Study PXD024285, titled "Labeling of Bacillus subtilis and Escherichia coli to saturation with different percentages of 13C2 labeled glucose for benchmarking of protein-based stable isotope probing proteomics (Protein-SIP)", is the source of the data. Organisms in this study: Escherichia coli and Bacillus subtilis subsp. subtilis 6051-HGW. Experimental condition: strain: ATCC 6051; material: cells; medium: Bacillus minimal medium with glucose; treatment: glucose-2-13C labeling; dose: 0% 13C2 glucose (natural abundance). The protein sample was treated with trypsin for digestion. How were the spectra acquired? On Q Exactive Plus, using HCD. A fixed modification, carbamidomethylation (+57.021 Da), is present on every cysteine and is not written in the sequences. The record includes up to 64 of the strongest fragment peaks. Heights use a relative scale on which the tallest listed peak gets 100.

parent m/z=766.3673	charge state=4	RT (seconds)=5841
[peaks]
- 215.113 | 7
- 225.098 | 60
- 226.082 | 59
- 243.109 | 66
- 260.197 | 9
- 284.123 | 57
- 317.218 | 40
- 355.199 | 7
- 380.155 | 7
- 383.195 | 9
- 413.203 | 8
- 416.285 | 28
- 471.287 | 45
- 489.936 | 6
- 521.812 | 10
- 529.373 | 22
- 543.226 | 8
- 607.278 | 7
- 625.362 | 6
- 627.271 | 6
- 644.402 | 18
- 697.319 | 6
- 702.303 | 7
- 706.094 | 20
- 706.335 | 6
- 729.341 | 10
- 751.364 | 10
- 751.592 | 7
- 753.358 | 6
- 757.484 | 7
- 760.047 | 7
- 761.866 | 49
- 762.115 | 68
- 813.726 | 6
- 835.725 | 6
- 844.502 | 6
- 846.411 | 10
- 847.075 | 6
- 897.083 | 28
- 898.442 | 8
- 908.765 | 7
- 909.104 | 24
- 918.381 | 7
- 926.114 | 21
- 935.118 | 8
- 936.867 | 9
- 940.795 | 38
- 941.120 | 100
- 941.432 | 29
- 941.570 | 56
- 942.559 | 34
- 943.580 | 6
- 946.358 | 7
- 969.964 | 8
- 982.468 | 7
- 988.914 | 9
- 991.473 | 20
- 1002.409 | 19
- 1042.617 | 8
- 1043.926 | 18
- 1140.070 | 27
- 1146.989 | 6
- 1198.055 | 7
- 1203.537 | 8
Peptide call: QNPGEVCPAKWEEGGETLTPSLDLVGKI, carrying a calcium ion in place of two protons (+37.947 Da) at an undetermined site 90%
Source protein: Alkyl hydroperoxide reductase C (ahpC, P80239)
Protein positions: 160-187
Matched peaks: a2 (215.113), b2-H2O (225.098), b2-NH3 (226.082), b2 (243.109), y2 (260.197), internal-PGE (284.123), y3 (317.218), b4-NH3 (380.155), internal-PGEV (383.195), internal-PSLD (413.203), y4 (416.285), y9++ (471.287), y10++ (521.812), y5 (529.373), internal-PGEVC (543.226), b6-H2O (607.278), y6 (644.402), y7 (757.484), y21+++ (760.047), p-H2O++++ (761.866), p-NH3++++ (762.115), y8 (844.502), y23+++ (846.411), y17++ (898.442), y26+++ (940.795), y9 (941.570), y18-H2O++ (982.468), y18++ (991.473), b18-NH3++ (1002.409), y10 (1042.617)